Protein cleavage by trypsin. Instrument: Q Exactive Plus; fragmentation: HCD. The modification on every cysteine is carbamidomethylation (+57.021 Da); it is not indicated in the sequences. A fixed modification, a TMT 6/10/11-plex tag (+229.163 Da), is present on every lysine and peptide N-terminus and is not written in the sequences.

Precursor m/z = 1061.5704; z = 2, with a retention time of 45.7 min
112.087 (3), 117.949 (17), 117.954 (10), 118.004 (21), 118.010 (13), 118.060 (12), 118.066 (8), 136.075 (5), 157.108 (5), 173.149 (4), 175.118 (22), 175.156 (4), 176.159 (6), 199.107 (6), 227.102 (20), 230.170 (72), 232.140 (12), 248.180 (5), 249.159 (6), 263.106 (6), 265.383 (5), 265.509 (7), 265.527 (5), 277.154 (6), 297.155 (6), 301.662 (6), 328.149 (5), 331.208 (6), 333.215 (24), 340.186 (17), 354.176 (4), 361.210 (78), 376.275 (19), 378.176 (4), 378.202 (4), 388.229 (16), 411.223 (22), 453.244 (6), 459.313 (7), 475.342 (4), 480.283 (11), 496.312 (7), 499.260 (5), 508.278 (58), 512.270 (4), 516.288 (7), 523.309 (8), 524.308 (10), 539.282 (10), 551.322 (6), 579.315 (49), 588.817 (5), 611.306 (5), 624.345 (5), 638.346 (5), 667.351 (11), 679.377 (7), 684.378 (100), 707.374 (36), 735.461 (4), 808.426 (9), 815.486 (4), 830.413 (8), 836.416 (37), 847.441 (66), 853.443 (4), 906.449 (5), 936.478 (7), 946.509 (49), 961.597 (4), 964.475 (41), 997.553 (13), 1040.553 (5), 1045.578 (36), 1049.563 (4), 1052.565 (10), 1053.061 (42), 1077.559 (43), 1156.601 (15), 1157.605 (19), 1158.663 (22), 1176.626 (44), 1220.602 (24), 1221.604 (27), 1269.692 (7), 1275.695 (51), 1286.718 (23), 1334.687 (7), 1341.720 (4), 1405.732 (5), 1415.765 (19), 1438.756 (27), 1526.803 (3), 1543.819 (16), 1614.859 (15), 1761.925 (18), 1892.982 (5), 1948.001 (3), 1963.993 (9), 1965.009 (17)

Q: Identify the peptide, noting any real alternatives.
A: MFAQEQLVVYPAQGVGR (99%)

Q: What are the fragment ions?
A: 112.087 (Imm-R-17) | 136.075 (Imm-Y) | 157.108 (y1-18) | 175.118 (y1) | 230.170 (intact tag) | 232.140 (y2) | 297.155 (int. PAQ) | 331.208 (y3) | 333.215 (a1) | 354.176 (int. PAQG) | 361.210 (b1) | 388.229 (y4) | 453.244 (int. PAQGV) | 480.283 (a2) | 499.260 (y5-17) | 508.278 (b2) | 516.288 (y5) | 551.322 (a3) | 579.315 (b3) | 667.351 (y7-17) | 679.377 (a4) | 684.378 (y7) | 707.374 (b4) | 808.426 (a5) | 830.413 (y8-17) | 836.416 (b5) | 847.441 (y8) | 936.478 (a6) | 946.509 (y9) | 964.475 (b6) | 1045.578 (y10) | 1049.563 (a7) | 1052.565 (p-18^2+) | 1053.061 (p-17^2+) | 1077.559 (b7) | 1158.663 (y11) | 1176.626 (b8) | 1269.692 (y12-17) | 1275.695 (b9) | 1286.718 (y12) | 1415.765 (y13) | 1438.756 (b10) | 1526.803 (y14-17) | 1543.819 (y14) | 1614.859 (y15) | 1761.925 (y16) | 1948.001 (b16)